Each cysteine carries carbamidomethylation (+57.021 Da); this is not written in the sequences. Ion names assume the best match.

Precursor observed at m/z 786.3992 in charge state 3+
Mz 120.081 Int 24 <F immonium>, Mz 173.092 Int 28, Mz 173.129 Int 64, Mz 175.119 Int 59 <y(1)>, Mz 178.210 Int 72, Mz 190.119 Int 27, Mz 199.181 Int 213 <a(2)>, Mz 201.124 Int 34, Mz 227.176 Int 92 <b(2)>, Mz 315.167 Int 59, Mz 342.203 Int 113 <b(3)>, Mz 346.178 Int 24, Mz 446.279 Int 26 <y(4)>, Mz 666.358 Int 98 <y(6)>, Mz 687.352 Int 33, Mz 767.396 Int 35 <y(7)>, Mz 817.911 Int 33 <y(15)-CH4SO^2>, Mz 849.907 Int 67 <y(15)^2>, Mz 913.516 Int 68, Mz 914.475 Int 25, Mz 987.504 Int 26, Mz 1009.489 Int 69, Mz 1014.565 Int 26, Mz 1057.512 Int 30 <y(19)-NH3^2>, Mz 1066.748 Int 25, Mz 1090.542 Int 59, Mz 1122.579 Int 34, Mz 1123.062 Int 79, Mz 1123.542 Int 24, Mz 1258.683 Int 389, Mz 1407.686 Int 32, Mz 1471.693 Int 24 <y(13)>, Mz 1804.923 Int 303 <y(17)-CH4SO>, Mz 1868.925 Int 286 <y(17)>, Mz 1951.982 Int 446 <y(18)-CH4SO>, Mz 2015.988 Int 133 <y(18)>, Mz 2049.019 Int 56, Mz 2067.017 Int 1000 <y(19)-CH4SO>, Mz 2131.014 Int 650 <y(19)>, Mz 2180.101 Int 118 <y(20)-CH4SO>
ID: ILDFGLARPTETEM(+15.99)TGYVATR
Assignment confidence: 0.90
PTMs: oxidation on M14
Mass error: +1.0 ppm
Explained intensity: 75%
Precursor neutral mass: 2356.176 Da
Order not fixed by the main ion series: G5-L6, A7-R8, P9-M14, G16-Y17, V18-T20

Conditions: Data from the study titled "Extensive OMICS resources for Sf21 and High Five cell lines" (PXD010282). Species in the dataset: Spodoptera frugiperda and Trichoplusia ni. Sample details: strain: High Five; material: cells; extract: tryptic peptides, high pH reversed-phase prefractionated; method: MaxQuant Andromeda peak list, HCD FTMS. Digestion was done with trypsin. Charge deconvolution was applied to those fragments whose charge was readable.